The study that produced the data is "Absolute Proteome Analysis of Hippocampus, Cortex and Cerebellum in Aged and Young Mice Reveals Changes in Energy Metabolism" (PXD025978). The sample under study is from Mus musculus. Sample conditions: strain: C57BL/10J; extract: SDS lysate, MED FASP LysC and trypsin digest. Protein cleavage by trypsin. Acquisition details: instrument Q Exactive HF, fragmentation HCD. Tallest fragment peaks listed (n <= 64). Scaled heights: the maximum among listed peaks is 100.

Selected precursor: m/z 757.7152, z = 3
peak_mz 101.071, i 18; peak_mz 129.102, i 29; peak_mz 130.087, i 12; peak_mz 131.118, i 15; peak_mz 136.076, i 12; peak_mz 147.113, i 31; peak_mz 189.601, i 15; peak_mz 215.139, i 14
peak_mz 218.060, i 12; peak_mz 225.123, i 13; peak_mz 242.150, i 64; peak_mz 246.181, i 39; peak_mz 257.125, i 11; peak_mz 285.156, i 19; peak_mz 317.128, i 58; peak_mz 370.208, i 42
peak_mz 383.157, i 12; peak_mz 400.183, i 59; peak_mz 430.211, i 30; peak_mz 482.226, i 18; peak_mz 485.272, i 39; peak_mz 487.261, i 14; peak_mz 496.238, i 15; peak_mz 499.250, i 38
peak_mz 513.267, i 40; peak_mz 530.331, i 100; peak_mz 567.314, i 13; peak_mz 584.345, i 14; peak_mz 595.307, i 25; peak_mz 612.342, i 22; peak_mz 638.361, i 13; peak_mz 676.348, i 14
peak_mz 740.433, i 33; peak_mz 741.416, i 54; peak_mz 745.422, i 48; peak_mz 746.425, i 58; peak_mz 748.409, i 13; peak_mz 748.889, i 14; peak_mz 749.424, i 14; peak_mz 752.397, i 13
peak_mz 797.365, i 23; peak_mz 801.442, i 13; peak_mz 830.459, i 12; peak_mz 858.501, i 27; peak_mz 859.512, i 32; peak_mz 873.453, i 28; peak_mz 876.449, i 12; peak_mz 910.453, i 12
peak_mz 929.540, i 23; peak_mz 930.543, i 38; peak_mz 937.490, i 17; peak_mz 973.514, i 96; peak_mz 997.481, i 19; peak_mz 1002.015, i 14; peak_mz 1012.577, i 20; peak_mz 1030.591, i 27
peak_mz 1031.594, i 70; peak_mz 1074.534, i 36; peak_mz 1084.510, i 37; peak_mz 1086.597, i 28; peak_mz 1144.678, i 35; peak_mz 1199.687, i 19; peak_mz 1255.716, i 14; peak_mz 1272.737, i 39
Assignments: 147.113: y1, 797.365: y6, 910.453: y7, 997.481: y8, 499.250: y8^2, 1084.510: y9, 801.442: b7, 1074.534: b10, 129.102: y1-H2O, 130.087: y1-NH3, 101.071: imm. Q
Top hit: AAFRQVQGSEISSIDEFCRK (90%)
Modified residues: none
Formula: C97H155N29O32S
Calculated mass: 2270.1114 Da
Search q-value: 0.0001
Protein: Vacuolar protein sorting-associated protein 28 homolog (Vps28, Q9D1C8)
Protein's organism: Mus musculus
Order not shown by the fragments: A1-Q7, G8-E10, D15-R19
Likely interfering peptide: IQQLTALGAAQATVK/2 at m/z 756.94, with 242.150: b2, 246.181: y2, 370.208: b3, 584.345: b5, 745.422: y8, 929.540: y10, 1030.591: y11